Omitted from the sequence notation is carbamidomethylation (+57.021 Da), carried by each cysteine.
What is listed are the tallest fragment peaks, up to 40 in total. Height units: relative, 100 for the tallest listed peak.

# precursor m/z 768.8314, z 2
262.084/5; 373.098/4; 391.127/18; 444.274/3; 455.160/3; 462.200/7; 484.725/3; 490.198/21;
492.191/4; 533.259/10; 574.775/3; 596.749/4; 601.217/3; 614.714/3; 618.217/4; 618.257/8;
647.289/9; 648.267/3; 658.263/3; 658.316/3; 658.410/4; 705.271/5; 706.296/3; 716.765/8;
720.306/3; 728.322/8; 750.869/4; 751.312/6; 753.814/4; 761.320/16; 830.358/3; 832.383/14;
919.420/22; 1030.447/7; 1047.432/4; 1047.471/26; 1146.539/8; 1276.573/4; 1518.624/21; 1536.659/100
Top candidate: M[+15.9949]NEVQSGQNGEEAK
P(correct): 99%
Mods: oxidation on M1
Elemental formula: C59H97N19O27S
Theoretical neutral mass: 1535.6522 Da
Mass error: -2.6 ppm
Bond coverage: 7 of 13
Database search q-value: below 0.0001
Precursor neutral mass: 1535.648 Da
Fragment matches: 533.259 y5 | 647.289 y6 +N | 832.383 y8 +GQ | 919.420 y9 +S | 1047.471 y10 +Q | 1146.539 y11 +V | 262.084 b2 +M[+15.9949]N | 391.127 b3 +E | 490.198 b4 +V | 618.257 b5 +Q | 1030.447 y10-NH3 | 462.200 a4 | 1536.659 p

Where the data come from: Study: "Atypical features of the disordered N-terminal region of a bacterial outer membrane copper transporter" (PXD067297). Species: Caulobacter vibrioides NA1000. The proteins had been digested by trypsin. Analysis was carried out on timsTOF Pro.